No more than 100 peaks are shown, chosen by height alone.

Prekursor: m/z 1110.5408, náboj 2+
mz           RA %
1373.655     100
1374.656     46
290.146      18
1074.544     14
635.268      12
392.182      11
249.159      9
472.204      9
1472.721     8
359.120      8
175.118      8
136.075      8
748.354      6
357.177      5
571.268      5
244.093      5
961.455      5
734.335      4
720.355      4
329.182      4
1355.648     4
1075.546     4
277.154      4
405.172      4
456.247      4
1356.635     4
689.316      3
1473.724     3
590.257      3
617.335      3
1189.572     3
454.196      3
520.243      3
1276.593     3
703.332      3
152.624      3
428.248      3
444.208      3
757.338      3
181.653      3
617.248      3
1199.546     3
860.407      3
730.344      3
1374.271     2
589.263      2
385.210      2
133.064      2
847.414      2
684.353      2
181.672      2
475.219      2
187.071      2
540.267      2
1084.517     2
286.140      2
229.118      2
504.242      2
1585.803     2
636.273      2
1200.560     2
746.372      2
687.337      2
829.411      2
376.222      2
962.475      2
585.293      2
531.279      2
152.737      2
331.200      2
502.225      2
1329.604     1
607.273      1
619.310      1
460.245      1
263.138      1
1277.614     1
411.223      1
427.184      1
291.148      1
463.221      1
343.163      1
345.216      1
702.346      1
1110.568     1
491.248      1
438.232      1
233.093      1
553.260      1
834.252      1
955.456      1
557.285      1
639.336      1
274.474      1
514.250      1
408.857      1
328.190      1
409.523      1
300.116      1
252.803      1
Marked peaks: 175.12 (y(1)) | 290.15 (y(2)) | 405.17 (y(3)) | 504.24 (y(4)) | 617.34 (y(5)) | 746.37 (y(6)) | 860.41 (y(7)) | 961.46 (y(8)) | 1074.54 (y(9)) | 1189.57 (y(10)) | 1276.59 (y(11)) | 1373.66 (y(12)) | 687.34 (y(12)^2+) | 1472.72 (y(13)) | 1585.80 (y(14)) | 277.15 (b(2)) | 392.18 (b(3)) | 463.22 (b(4)) | 520.24 (b(5)) | 635.27 (b(6)) | 748.35 (b(7)) | 847.41 (b(8)) | 1355.65 (y(12)-H2O) | 502.23 (b(5)-H2O) | 617.25 (b(6)-H2O) | 730.34 (b(7)-H2O) | 829.41 (b(8)-H2O) | 249.16 (a(2)) | 607.27 (a(6)) | 720.36 (a(7)) | 187.07 (internal DA) | 229.12 (internal LD) | 244.09 (internal NE) | 286.14 (internal GDL) | 300.12 (internal PSD) | 329.18 (internal LTN) | 357.18 (internal NEL) | 359.12 (internal DAGD) | 385.21 (internal GDLV) | 444.21 (internal DLTN) | 456.25 (internal NELV) | 514.25 (internal PSDLT) | 136.08 (Y immonium) | 291.15 (y(2) M+1) | 636.27 (b(6) M+1) | 1075.55 (y(9) M+1) | 1374.66 (y(12) M+1) | 1473.72 (y(13) M+1)
Candidate: YLDAGDLVPSDLTNELVDDR
Estimated probability: 99%
Modified residues: none
Formula: C95H150N24O37
Monoisotopic mass: 2219.0594 Da
Share of listed intensity explained: 77%
Backbone bonds with an ion: 18 of 19
Species: Mycobacterium tuberculosis
Measured neutral mass: 2219.067 Da
Residues the ladder does not order: Y1-L2

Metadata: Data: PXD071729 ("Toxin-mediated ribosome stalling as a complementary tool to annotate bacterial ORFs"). Biological source: Mycobacterium tuberculosis H37Rv. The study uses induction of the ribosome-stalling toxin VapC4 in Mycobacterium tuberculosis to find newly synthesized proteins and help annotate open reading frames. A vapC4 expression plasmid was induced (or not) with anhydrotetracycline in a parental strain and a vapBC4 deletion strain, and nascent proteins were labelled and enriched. Proteins were subjected to digestion with trypsin. Data were collected on Orbitrap Eclipse.